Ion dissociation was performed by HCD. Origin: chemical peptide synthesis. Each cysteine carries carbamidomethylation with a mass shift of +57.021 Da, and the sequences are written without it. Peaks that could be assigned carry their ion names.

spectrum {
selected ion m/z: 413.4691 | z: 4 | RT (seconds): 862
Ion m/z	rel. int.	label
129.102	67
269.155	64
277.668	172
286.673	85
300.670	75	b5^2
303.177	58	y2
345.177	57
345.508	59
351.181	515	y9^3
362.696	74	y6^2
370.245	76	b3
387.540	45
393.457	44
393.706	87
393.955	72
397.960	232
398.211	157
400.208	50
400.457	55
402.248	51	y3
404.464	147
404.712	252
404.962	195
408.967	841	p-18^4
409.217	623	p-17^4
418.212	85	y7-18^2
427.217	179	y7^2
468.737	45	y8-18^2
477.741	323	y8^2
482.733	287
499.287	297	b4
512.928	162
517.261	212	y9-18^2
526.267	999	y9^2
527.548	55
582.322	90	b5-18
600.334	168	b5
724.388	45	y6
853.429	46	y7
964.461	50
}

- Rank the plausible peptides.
  KLQETPTEANHVQR (prob. 99%)

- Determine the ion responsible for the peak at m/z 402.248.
  m/z 402.248, ion y3, the last 3 residues (VQR), charge 1+.

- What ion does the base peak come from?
  m/z 526.267 corresponds to y9^2, i.e. the last 9 residues (PTEANHVQR), charge 2+.